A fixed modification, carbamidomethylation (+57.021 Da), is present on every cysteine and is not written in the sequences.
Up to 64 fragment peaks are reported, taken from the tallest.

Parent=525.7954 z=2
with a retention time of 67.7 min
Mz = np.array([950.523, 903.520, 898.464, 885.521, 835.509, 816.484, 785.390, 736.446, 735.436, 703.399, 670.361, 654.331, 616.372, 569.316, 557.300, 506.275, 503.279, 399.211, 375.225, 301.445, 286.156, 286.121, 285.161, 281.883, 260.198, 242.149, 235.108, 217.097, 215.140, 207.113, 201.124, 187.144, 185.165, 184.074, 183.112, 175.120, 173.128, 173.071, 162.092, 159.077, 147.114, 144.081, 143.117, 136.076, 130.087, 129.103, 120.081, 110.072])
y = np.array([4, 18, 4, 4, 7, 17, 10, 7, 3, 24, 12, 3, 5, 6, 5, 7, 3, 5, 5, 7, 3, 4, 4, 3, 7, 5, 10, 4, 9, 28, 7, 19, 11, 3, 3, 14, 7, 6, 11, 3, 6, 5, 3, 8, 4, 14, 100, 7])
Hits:
  FSLSLQDLK (0.99)
Precursor mass error: +0.5 ppm
Matched intensity: 58%
Bonds covered: 8 of 8
Protein match: Peroxisomal bifunctional enzyme (ehhadh, Q6NYL3)
Protein positions: 360-368
Observed mass: 1049.576 Da
Ions assigned: y1 = 147.11; y2 = 260.20; y3 = 375.23; y4 = 503.28; y5 = 616.37; y6 = 703.40; y7 = 816.48; y8 = 903.52; b2 = 235.11; y1-18 = 129.10; y1-17 = 130.09; b2-18 = 217.10; a2 = 207.11; internal SL-28 = 173.13; internal SL-18 = 183.11; internal SL = 201.12; internal LQ = 242.15; immonium F = 120.08

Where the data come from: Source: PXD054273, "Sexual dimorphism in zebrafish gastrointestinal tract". In terms of species, the sample is from Danio rerio. Sample details: material: gastrointestinal tract. Protease: trypsin. Note that the data were acquired on Q Exactive HF with HCD fragmentation.